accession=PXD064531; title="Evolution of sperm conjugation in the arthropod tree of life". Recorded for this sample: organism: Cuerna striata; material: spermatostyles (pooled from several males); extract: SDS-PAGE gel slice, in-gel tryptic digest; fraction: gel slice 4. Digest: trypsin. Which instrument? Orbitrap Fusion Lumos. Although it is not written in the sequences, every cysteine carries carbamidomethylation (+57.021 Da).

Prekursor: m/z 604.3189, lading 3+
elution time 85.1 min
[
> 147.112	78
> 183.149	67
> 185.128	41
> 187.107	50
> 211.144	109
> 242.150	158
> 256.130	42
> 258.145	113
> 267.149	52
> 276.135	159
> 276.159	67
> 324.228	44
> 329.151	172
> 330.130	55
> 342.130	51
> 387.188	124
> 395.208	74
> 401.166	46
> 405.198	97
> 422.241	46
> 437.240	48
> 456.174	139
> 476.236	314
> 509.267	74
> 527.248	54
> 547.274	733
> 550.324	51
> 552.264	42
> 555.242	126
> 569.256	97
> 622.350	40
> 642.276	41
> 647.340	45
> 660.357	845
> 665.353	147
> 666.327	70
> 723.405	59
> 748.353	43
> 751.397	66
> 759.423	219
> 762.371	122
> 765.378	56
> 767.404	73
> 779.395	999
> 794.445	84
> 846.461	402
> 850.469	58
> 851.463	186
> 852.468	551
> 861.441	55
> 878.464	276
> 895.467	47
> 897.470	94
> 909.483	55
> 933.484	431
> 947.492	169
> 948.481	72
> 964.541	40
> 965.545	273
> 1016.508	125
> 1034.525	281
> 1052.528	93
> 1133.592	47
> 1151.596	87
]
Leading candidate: IPLPEDNVSSVIAAEEK (prob. 98%)
Mods: none | Formula: C79H131N19O29 | Explained intensity: 71% | Bonds covered: 14 of 16 | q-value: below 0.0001 | From protein: Uncharacterized protein (g.10978, A0A1B6GWP5) | Protein positions: 79-95 | Order not fixed by the main ion series: I1-P2, P4-E5
Marked peaks:
147.11	y1+
183.15	a2+
185.13	int. IA
187.11	int. VS
211.14	b2+
258.15	y2-H2O+
276.16	y2+
324.23	b3+
330.13	int. AEE
342.13	int. PED
387.19	y3-H2O+
401.17	int. AAEE
405.20	y3+
437.24	int. PLPE
456.17	int. PEDN
476.24	y4+
547.27	y5+
550.32	b5+
552.26	int. PLPED
555.24	int. PEDNV
642.28	int. PEDNVS
647.34	b6-H2O+
660.36	y6+
665.35	b6+
751.40	a7+
759.42	y7+
762.37	b7-NH3+
779.40	b7+
846.46	y8+
850.47	a8+
861.44	b8-NH3+
878.46	b8+
933.48	y9+
947.49	b9-H2O+
1034.53	b10-H2O+
1052.53	b10+
1133.59	b11-H2O+
1151.60	b11+
Probable second peptide in the scan: AGIIGATLSFGAK, charge 2, m/z 603.35; its peaks: b3+ 242.15, y4+ 422.24, y7+ 723.41, y8+ 794.45, y9+ 851.46, y10+ 964.54